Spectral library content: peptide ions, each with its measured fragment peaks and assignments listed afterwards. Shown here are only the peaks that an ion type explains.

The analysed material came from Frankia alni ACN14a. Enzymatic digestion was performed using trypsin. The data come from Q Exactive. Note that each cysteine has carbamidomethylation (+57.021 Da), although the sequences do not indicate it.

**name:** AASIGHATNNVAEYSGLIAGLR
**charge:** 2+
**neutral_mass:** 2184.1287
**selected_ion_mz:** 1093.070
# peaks
175.119	307 <y1>
195.087	125 <int. GH>
209.103	145 <int. HA>
230.114	182 <b3>
266.124	134 <int. GHA>
345.225	200 <y3>
416.261	362 <y4>
509.283	404 <a6>
519.266	166 <b6-H2O>
529.344	169 <y5>
537.278	605 <b6>
580.319	214 <a7>
590.303	156 <b7-H2O>
608.315	580 <b7>
699.454	174 <y7>
709.365	189 <b8>
786.485	254 <y8>
823.407	124 <b9>
884.956	149 <y17-NH3 2+>
893.466	310 <y17 2+>
893.967	402 <y17 2+ M+1>
921.978	299 <y18 2+>
937.450	196 <b10>
949.548	464 <y9>
1022.045	139 <y20 2+>
1036.520	290 <b11>
1078.584	351 <y10>
1084.067	392 <precursor-H2O 2+>
1084.565	904 <precursor-NH3 2+>
1149.626	913 <y11>
1236.595	146 <b13>
1248.697	283 <y12>
1362.740	346 <y13>
1476.779	462 <y14>
1577.832	999 <y15>
1648.868	924 <y16>
1842.958	256 <y18>
//
Confidence: high

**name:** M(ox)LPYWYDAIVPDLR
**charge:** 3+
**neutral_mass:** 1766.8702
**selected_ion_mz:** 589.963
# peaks
136.076	279 <Y immonium>
157.133	81 <int. AI-CO>
159.092	79 <W immonium>
175.119	194 <y1>
185.129	73 <int. AI>
197.128	99 <b2-CH4SO>
233.131	321 <a2>
250.645	120 <y4 2+>
261.125	160 <b2>
279.098	113 <int. YD>
288.203	999 <y2>
403.234	67 <y3>
447.201	135 <int. PYW>
500.283	513 <y4>
599.351	316 <y5>
707.319	123 <b5>
712.436	154 <y6>
725.294	109 <int. PYWYD>
783.477	114 <y7>
898.497	112 <y8>
1056.442	62 <b8>
//
Confidence: high

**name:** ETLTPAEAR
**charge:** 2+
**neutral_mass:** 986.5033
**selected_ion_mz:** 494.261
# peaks
70.066	622 <P immonium>
74.061	179 <T immonium>
84.045	172 <E-H2O immonium>
86.097	999 <L/I immonium>
102.055	170 <a1>
112.087	159 <R-NH3 immonium>
158.093	138 <y1-NH3>
175.119	910 <y1>
213.087	136 <b2-H2O>
246.155	153 <y2>
272.145	159 <y5 2+>
543.290	541 <y5>
644.334	152 <y6>
//
Confidence: fairly high

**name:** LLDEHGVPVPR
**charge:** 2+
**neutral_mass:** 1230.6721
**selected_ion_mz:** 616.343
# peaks
86.097	464 <L/I immonium>
110.072	435 <H immonium>
175.119	273 <y1>
195.088	74 <int. HG>
199.181	389 <a2>
227.175	142 <b2>
255.145	160 <y2-NH3>
267.108	99 <int. EH>
272.172	267 <y2>
342.203	142 <b3>
381.224	448 <y7 2+>
445.744	103 <y8 2+>
468.293	999 <y4>
495.222	61 <int. LDEH>
503.259	320 <y9 2+>
559.801	191 <y10 2+>
567.359	164 <y5>
580.310	163 <a5>
607.343	75 <precursor-H2O 2+>
608.304	121 <b5>
624.383	884 <y6>
665.326	134 <b6>
736.403	81 <a7>
761.441	357 <y7>
764.394	229 <b7>
890.483	118 <y8>
1005.512	385 <y9>
//
Confidence: high

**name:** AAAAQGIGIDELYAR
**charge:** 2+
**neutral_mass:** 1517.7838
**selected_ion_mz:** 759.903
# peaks
115.087	117 <a2>
143.082	415 <b2>
175.119	418 <y1>
200.103	140 <int. AQ>
214.119	578 <b3>
246.156	128 <y2>
257.162	158 <a4>
271.140	131 <int. AAQ>
285.155	211 <b4>
651.347	252 <y5>
766.373	261 <y6>
936.479	999 <y8>
1049.561	248 <y9>
1106.586	798 <y10>
1217.611	188 <y11-NH3>
1234.642	180 <y11>
//
Confidence: high

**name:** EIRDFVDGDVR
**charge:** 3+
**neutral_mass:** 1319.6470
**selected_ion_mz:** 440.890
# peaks
120.081	389 <F immonium>
158.092	35 <y1-NH3>
175.119	277 <y1>
215.139	44 <a2>
248.629	50 <b4-H2O 2+>
257.161	37 <y2-NH3>
274.187	999 <y2>
288.083	60 <int. DGD>
389.214	52 <y3>
446.235	222 <y4>
496.251	412 <b4-H2O>
514.263	180 <b4>
543.250	67 <y5-H2O>
561.263	583 <y5>
633.335	131 <a5>
643.320	402 <b5-H2O>
661.330	301 <b5>
742.388	35 <b6-H2O>
//
Confidence: high